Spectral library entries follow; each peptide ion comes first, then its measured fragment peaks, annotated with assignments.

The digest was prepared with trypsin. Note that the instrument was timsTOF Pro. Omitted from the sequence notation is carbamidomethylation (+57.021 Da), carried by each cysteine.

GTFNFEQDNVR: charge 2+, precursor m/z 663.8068
221.126 (4) 262.118 (7) [FN internal]
288.132 (6) [b3-H2O] 362.204 (7)
375.164 (5) 388.227 (14) [y3]
388.242 (4) 420.186 (4) [b4]
433.242 (9) 483.777 (6)
485.205 (4) 493.210 (4)
503.257 (23) [y4] 522.236 (5)
539.821 (13) 567.254 (4) [b5]
622.343 (4) 631.314 (59) [y5]
636.296 (3) 637.288 (4)
646.290 (7) 653.334 (45)
656.330 (4) 742.352 (10) [y6-H2O]
760.354 (100) [y6] 764.404 (4)
781.427 (33) 894.511 (26)
904.523 (7) 907.424 (66) [y7]
917.411 (7) 965.551 (23)
987.416 (8) 1004.446 (8) [y8-NH3]
1021.465 (33) [y8] 1033.461 (4)
1078.631 (7) 1169.540 (4)
1308.589 (8) 1326.749 (53)
Match confidence: almost certain, 99%

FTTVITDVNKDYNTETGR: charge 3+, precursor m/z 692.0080
288.130 (9) 314.149 (14)
330.174 (7) 332.158 (14) [b3-H2O]
333.186 (15) [y3] 427.217 (8)
431.226 (9) [b4-H2O] 462.231 (7) [y4]
542.754 (7) 543.268 (6)
599.273 (13) [y10++] 603.298 (6)
613.284 (8) 673.310 (9)
677.317 (11) [y6] 702.353 (8)
767.378 (8) 804.899 (8)
813.389 (36) [y14++] 823.368 (7) [y7-NH3]
840.385 (36) [y7] 905.439 (9)
913.953 (11) 937.395 (9) [y8-H2O]
955.407 (30) [y8] 964.469 (12)
977.385 (10) 1197.542 (19) [y10]
1199.548 (8) 1411.636 (33) [y12]
1494.695 (15) [b13-NH3] 1512.690 (100) [y13]
1607.741 (24) [y14-H2O] 1625.770 (75) [y14]
1718.811 (15) 1724.847 (42) [y15]
1825.891 (53) [y16] 1833.822 (29)
1944.854 (14) 2037.963 (11)
Match confidence: almost certain, 99%

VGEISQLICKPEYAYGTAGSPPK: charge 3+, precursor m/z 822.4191
244.163 (11) [y2] 330.180 (29)
341.217 (11) [y3] 442.263 (24) [ISQL internal]
487.262 (19) 493.192 (12)
543.343 (14) 556.271 (11) [y11++]
559.613 (15) 592.278 (15)
601.763 (18) 607.718 (13)
642.808 (15) 664.662 (16)
669.826 (12) 700.364 (12)
714.375 (70) [y8] 728.367 (19)
733.874 (13) 734.376 (17)
735.875 (19) 778.390 (14)
813.391 (33) [y15++] 813.921 (12)
841.482 (20) 859.440 (11) [y9-H2O]
869.918 (15) [y16++] 877.437 (31) [y9]
877.475 (15) 926.463 (17) [y17++]
948.487 (20) [y10] 982.488 (19) [b9-H2O]
990.496 (38) [y18++] 1008.531 (13)
1013.984 (13) 1026.014 (20)
1090.546 (20) [y20++] 1146.572 (13) [y21-NH3++]
2067.021 (99) [y19] 2366.149 (100) [y22]
Match confidence: almost certain, 99%